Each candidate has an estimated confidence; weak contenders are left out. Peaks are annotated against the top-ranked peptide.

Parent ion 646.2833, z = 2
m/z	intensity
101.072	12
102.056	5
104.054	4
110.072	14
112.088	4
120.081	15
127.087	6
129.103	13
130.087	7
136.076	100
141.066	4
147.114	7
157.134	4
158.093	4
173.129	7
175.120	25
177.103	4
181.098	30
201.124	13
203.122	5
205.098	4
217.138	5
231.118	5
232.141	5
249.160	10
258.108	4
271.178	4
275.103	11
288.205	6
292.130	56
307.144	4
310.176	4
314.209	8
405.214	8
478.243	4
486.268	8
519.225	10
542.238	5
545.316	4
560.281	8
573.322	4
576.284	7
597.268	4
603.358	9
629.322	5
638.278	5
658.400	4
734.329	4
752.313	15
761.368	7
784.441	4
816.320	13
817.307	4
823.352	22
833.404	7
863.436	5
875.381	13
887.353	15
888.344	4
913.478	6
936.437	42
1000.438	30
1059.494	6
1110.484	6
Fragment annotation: 175.120 y1 +R, 232.141 y2 +G, 542.238 y4 +YM(+15.99), 816.320 y6 +NC(+57.02), 887.353 y7 +A, 1000.438 y8 +L, 292.130 b2 +YQ, 405.214 b3 +L, 158.093 y1-NH3, 478.243 y4-CH4SO, 638.278 y5-CH4SO, 752.313 y6-CH4SO, 823.352 y7-CH4SO, 936.437 y8-CH4SO, 275.103 b2-NH3, 101.072 Imm-Q, 104.054 Imm-M, 112.088 Imm-R-NH3, 136.076 Imm-Y
Peptide call: YQLANC(+57.02)YM(+15.99)GR
How sure: 99%
Elemental formula: C54H82N16O17S2 | Calculated mass: 1290.5485 Da | Intensity explained: 55% | Observed mass: 1290.552 Da | Order not shown by the fragments: Y1-Q2, N5-C6, Y7-M8

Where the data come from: In terms of species, the sample is from Enterobacter cloacae. Recorded for this sample: strain: ATCC 23355; material: cell lysate; extract: streptavidin enrichment of click-labelled proteins. The protease here was trypsin. Data acquired on Q Exactive Plus. Peaks come from MaxQuant's processed lists, in which most multiply charged fragments are given as 1+.